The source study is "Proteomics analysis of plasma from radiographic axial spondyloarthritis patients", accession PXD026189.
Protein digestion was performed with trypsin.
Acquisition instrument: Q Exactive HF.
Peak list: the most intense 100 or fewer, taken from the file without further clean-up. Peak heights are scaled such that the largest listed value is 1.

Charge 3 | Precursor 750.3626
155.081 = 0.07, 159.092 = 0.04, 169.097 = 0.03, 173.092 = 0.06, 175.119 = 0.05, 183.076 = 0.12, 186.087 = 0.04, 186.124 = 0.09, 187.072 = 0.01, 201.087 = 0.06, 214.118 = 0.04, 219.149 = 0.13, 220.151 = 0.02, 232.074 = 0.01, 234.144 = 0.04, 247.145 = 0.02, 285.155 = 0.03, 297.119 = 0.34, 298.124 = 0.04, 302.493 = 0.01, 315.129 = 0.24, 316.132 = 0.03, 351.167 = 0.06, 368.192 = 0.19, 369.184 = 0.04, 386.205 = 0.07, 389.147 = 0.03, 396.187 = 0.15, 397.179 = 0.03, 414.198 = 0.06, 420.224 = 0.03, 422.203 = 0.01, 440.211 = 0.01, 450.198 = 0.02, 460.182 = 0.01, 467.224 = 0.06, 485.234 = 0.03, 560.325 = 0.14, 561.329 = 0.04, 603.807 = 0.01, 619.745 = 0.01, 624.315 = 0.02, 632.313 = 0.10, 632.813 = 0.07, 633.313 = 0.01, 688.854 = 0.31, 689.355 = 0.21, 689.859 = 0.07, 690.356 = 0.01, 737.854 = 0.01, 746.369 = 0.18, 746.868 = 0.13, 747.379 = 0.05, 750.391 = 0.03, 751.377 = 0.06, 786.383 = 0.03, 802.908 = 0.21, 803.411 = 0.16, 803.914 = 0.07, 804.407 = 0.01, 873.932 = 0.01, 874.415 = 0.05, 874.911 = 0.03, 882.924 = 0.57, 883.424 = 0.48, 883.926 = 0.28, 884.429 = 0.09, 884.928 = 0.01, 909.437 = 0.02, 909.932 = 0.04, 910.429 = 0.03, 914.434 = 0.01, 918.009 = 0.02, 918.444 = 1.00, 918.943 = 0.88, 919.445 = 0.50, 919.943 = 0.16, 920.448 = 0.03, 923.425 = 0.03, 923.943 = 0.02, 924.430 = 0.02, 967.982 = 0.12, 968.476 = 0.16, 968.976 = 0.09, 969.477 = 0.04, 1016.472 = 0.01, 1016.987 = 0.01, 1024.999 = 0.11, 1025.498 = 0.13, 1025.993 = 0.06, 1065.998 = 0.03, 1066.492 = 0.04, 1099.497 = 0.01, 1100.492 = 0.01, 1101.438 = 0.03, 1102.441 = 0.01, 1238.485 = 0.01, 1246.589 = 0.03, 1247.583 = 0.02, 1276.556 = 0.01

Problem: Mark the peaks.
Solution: 175.119 is y1 +R, 560.325 is y4 +TQR, 603.807 is y10 2+, 632.313 is y11 2+ +G, 688.854 is y12 2+ +L, 746.369 is y13 2+ +D, 802.908 is y14 2+ +L, 882.924 is y15 2+ +C(cam), 918.444 is y16 2+ +A, 967.982 is y17 2+ +V, 1024.999 is y18 2+ +N, 201.087 is b2 +EA, 315.129 is b3 +N, 414.198 is b4 +V, 485.234 is b5 +A, 786.383 is y7-NH3, 914.434 is y8-NH3, 1246.589 is y11-NH3, 737.854 is y13-NH3 2+, 874.415 is y15-NH3 2+, 909.437 is y16-H2O 2+, 909.932 is y16-NH3 2+, 183.076 is b2-H2O, 297.119 is b3-H2O, 396.187 is b4-H2O, 467.224 is b5-H2O, 173.092 is a2, 386.205 is a4, 186.087 is int(AN), 186.124 is int(NV-CO), 187.072 is int(AD), 214.118 is int(NV), 232.074 is int(AC(cam)), 285.155 is int(ANV), 389.147 is int(C(cam)LD), 460.182 is int(AC(cam)LD), 298.124 is b3-H2O M+1, 316.132 is b3 M+1, 561.329 is y4 M+1, 632.813 is y11 2+ M+1, 633.313 is y11 2+ M+2, 689.355 is y12 2+ M+1, 689.859 is y12 2+ M+2, 690.356 is y12 2+ M+3, 746.868 is y13 2+ M+1, 803.411 is y14 2+ M+1, 803.914 is y14 2+ M+2, 874.911 is y15-NH3 2+ M+1, 883.424 is y15 2+ M+1, 883.926 is y15 2+ M+2, 884.429 is y15 2+ M+3, 910.429 is y16-NH3 2+ M+1, 918.943 is y16 2+ M+1, 919.445 is y16 2+ M+2, 919.943 is y16 2+ M+3, 968.476 is y17 2+ M+1, 968.976 is y17 2+ M+2, 969.477 is y17 2+ M+3, 1025.498 is y18 2+ M+1, 1025.993 is y18 2+ M+2, 1247.583 is y11-NH3 M+1

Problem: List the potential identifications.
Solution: EANVAC(cam)LDLGFQQGADTQRR [high]

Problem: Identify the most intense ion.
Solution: m/z 918.444, ion y16 2+, the last 16 residues (ACLDLGFQQGADTQRR), charge 2+.

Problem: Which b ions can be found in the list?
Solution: b2, b3, b4 and b5.

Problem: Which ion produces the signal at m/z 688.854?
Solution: The peak at m/z 688.854 belongs to y12 2+, i.e. the last 12 residues (LGFQQGADTQRR), charge 2+.

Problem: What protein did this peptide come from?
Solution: Complement factor I (CFI, P05156), residues 149 to 168.